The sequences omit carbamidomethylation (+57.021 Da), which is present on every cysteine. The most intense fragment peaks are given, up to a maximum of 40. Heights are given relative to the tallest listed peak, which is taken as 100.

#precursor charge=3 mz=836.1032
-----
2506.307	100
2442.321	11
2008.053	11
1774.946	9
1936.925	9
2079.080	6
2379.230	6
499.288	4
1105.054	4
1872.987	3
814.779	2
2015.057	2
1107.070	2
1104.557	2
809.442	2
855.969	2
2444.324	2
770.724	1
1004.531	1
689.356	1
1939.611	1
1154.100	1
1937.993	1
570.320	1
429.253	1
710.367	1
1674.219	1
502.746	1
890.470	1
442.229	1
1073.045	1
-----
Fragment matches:
502.746 → y8^2+
2008.053 → y18
1004.531 → y18^2+
2079.080 → y19
1104.557 → y20^2+
1154.100 → y21^2+
499.288 → b5
570.320 → b6
814.779 → precursor-CH4SO^3+
2506.307 → precursor
1105.054 → y20^2+ iso1
Match: KAVEAAYGVTIVSVNTM[Oxidation]NVRPDR
Confidence in the match: 90%
Runners-up: none close
Molecular formula: C107H180N32O35S; Theoretical neutral mass: 2505.3010 Da; Error: -5.3 ppm; Matched intensity: 69%; Bond coverage: 6 of 22; Taxon: Flavobacterium johnsoniae

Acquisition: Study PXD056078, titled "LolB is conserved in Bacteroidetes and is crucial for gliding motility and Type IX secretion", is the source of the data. The sample was taken from Flavobacterium johnsoniae. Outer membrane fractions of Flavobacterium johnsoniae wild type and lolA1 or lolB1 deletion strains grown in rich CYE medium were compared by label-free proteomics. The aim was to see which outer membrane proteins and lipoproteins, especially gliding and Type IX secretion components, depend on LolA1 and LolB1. Digest: trypsin. The instrument used was timsTOF Pro.